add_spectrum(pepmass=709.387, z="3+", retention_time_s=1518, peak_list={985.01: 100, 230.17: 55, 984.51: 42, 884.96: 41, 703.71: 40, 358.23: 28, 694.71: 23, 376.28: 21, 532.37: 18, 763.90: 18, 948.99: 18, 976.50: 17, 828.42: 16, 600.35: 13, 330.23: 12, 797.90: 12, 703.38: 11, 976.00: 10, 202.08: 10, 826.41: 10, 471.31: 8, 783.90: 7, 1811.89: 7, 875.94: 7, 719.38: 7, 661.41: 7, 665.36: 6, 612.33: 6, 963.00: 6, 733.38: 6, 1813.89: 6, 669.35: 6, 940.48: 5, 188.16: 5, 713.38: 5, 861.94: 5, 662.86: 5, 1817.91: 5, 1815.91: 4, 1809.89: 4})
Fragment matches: 376.28 = y1 +K[TMT6plex] | 532.37 = y3 +GV | 612.33 = y9++ | 662.86 = y10++ +T | 713.38 = y11++ +T | 763.90 = y12++ +T | 828.42 = y13++ +E | 884.96 = y14++ +L | 358.23 = b1 +[TMT6plex]-Q | 471.31 = b2 +L | 600.35 = b3 +E | 330.23 = a1 | 703.38 = precursor-H2O+++ | 703.71 = precursor-NH3+++ | 230.17 = intact tag
Leading candidate: [TMT6plex]-QLETTTGLQNQEGVK[TMT6plex] plus a sodium ion in place of a proton (+21.982 Da), site not determined
Posterior probability: 90%
Neutral mass: 2125.139 Da

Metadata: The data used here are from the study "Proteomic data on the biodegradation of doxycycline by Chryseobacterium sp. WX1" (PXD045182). Material from Chryseobacterium sp. P567 was analysed. The sample: strain: WX1; material: cells; time: 24 h; medium: doxycycline degradation medium. Proteins were subjected to digestion with trypsin. Peptides were fragmented with HCD and the spectra were recorded on Orbitrap Exploris 480.